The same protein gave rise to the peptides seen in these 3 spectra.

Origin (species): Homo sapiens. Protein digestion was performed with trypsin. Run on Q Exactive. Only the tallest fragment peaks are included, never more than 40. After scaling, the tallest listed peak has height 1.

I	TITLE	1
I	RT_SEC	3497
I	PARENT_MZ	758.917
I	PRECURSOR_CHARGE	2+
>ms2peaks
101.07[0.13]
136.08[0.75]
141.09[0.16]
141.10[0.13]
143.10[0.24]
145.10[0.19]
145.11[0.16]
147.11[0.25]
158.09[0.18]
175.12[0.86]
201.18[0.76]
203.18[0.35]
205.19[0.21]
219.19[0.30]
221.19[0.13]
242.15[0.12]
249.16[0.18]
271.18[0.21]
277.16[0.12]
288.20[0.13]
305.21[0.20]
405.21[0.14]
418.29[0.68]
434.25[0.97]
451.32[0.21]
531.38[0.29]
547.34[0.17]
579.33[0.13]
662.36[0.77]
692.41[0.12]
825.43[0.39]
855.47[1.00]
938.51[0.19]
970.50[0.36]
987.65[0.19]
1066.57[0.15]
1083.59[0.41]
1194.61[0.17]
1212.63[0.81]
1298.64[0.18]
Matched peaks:
175.12 → y1
288.20 → y2
579.33 → y4
692.41 → y5
855.47 → y6
970.50 → y7
1083.59 → y8
434.25 → b1
547.34 → b2
662.36 → b3
825.43 → b4
938.51 → b5
1066.57 → b6
158.09 → y1-NH3
271.18 → y2-NH3
1212.63 → b7-NH3
242.15 → internal IQ
249.16 → internal YI-CO
277.16 → internal YI
405.21 → internal YIQ
101.07 → Imm-Q
136.08 → Imm-Y
Best hit: [iTRAQ8plex]-EIDYIQYLR
Confidence: very high

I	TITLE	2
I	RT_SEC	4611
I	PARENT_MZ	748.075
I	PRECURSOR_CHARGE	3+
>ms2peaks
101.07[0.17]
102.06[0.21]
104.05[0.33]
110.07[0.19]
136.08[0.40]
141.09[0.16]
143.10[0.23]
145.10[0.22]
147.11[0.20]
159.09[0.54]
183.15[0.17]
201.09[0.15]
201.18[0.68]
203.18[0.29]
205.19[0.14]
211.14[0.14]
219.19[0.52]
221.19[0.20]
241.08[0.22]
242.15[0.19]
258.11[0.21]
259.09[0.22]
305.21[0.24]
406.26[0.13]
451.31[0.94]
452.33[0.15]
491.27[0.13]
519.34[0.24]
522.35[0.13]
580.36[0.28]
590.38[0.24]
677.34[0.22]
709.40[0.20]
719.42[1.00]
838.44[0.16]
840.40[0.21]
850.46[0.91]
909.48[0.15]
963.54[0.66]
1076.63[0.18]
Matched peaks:
451.31 → y1
580.36 → y2
709.40 → y3
838.44 → y4
909.48 → y5
406.26 → b1
519.34 → b2
590.38 → b3
719.42 → b4
850.46 → b5
963.54 → b6
1076.63 → b7
201.09 → internal AE
241.08 → internal EE-H2O
242.15 → internal LQ
258.11 → internal QE
259.09 → internal EE
101.07 → Imm-Q
102.06 → Imm-E
104.05 → Imm-M
305.21 → intact tag
Best hit: [iTRAQ8plex]-TLAEMLLQEAEEEK[iTRAQ8plex]
Confidence: very high

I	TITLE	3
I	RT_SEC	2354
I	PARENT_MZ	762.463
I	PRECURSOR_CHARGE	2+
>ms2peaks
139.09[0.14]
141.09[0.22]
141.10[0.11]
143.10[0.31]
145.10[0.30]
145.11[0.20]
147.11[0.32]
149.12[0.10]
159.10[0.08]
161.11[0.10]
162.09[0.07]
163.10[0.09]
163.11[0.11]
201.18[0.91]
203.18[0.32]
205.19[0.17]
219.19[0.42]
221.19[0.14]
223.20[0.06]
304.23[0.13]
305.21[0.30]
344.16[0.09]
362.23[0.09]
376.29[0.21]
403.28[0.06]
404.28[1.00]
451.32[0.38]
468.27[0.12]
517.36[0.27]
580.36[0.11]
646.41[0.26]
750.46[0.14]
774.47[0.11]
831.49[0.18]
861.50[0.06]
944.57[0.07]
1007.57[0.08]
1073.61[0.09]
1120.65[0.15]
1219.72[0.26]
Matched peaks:
451.32 → y1
580.36 → y2
750.46 → y4
1007.57 → y6
1120.65 → y7
404.28 → b1
517.36 → b2
646.41 → b3
774.47 → b4
831.49 → b5
944.57 → b6
1073.61 → b7
861.50 → y5-NH3
376.29 → a1
305.21 → intact tag
Best hit: [iTRAQ8plex]-VLEQGLEK[iTRAQ8plex]
Confidence: very high

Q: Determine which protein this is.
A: Olfactomedin-like protein 1 (OLFML1, Q6UWY5).

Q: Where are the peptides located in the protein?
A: VLEQGLEK (41-48), EIDYIQYLR (98-106), TLAEMLLQEAEEEK (118-131).

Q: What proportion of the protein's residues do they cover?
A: In residues: 31 of 402, or 8%.